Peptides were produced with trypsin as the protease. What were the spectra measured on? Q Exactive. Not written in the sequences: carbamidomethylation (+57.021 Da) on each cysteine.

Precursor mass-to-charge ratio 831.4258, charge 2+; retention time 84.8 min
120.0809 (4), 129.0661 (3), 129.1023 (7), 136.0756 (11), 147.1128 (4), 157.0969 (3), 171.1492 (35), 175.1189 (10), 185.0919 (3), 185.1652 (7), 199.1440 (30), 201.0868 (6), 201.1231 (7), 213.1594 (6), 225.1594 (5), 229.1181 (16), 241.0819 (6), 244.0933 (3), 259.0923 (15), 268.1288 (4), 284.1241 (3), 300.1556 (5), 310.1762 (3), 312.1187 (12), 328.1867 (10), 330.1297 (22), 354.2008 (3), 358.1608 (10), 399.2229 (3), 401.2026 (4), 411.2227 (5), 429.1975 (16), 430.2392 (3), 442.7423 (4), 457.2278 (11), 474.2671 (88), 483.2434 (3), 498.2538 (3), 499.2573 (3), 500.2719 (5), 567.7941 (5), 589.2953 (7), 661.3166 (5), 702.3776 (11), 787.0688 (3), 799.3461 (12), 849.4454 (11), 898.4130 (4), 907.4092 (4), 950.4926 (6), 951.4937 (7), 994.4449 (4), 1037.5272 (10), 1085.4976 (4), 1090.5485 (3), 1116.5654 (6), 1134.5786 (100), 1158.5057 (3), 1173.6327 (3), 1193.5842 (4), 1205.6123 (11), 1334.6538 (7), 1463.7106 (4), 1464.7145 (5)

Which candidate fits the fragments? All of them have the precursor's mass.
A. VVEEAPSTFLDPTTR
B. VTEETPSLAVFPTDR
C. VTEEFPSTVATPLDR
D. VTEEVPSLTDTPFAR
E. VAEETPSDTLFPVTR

Answer: A (VVEEAPSTFLDPTTR).

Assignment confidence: 0.99
Peaks accounted for:
imm F	120.0809
internal-PS-CO	157.0969
a2	171.1492
y1	175.1189
internal-PS	185.0919
b2	199.1440
internal-EA	201.0868
internal-VE-CO	201.1231
internal-VE	229.1181
internal-EE-H2O	241.0819
internal-EE	259.0923
internal-PTT	300.1556
b3-H2O	310.1762
internal-EEA-H2O	312.1187
b3	328.1867
internal-EEA	330.1297
internal-VEE	358.1608
internal-VEEA	429.1975
b4	457.2278
y4	474.2671
y10++	567.7941
y5	589.2953
internal-PSTFLD	661.3166
y6	702.3776
y7	849.4454
y8	950.4926
y9	1037.5272
y10-H2O	1116.5654
y10	1134.5786
y11	1205.6123
y12	1334.6538
y13	1463.7106
y13 isotope	1464.7145